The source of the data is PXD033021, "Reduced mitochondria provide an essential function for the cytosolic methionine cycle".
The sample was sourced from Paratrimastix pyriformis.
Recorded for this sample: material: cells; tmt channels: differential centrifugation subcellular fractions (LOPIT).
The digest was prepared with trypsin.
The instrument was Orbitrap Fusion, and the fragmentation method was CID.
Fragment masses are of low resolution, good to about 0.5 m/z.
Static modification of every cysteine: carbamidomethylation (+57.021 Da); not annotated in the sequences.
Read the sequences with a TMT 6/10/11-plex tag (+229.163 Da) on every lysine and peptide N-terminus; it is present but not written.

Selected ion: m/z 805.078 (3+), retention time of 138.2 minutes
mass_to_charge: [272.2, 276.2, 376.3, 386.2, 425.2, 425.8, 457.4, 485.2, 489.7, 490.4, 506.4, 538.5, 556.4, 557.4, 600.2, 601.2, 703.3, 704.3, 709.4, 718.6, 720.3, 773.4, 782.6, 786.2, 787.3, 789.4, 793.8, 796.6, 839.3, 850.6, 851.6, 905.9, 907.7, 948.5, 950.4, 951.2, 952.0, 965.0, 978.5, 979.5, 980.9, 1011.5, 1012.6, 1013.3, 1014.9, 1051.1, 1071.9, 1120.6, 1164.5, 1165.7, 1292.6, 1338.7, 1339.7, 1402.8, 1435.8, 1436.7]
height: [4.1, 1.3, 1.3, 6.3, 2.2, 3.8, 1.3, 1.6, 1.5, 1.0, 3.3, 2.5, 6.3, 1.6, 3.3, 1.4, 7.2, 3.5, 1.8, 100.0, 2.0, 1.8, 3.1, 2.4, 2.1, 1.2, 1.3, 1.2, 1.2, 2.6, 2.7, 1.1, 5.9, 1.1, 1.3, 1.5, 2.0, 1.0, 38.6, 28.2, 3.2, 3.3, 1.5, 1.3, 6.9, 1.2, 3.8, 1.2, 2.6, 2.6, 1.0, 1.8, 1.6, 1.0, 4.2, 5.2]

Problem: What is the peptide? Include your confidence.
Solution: NIVFFQPPDDPQWDVNPR (confidence 0.99)

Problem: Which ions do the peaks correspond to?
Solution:
272.2 → y2
386.2 → y3
600.2 → y5
786.2 → y6
1011.5 → y8
506.4 → y8(2+)
1435.8 → y12
718.6 → y12(2+)
782.6 → y13(2+)
556.4 → b3
703.3 → b4
850.6 → b5
978.5 → b6
907.7 → b13(2+)
557.4 → b3+i
601.2 → y5+i
704.3 → b4+i
979.5 → b6+i
1012.6 → y8+i

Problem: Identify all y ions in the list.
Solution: y2, y3, y5, y6, y8, y12 and y13.

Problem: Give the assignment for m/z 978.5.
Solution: The ion observed at m/z 978.5 is b6. It represents the first 6 residues (NIVFFQ), charge 1+.